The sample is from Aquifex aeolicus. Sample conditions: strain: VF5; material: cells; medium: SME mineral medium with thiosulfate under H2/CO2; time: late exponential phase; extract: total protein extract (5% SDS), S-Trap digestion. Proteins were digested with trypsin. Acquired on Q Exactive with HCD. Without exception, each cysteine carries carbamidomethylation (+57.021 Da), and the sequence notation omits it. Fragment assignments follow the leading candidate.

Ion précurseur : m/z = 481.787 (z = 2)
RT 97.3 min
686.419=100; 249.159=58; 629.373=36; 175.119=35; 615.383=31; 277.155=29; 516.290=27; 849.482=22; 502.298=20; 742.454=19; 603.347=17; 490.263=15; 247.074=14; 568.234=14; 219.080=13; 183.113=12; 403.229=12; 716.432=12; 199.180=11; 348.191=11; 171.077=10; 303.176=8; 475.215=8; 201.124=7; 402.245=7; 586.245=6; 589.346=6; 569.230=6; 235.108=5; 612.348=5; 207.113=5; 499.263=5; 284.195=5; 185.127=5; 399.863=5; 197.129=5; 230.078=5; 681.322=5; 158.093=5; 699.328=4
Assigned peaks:
mz,ion
158.093,y1-NH3
175.119,y1
185.127,int AL
207.113,int YA-CO
235.108,int YA
249.159,a2
277.155,b2
284.195,int ALV
348.191,b3
403.229,y3
502.298,y4
615.383,y5
686.419,y6
849.482,y7
Likeliest peptide: LYALVLDR, probability 0.99
Molecular formula: C45H75N11O12
Monoisotopic mass: 961.5597 Da
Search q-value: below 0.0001
From protein: Uncharacterized protein aq_2063 (aq_2063, O67844)
Protein positions: 82-89
Order not fixed by the main ion series: L6-D7
Probably co-isolated: EVDNQLLLNVQR, charge 3, m/z 480.93; its peaks: y2 303.176, y3 402.245, y4 516.290, b5 586.245, y5 629.373, b6 699.328, y6 742.454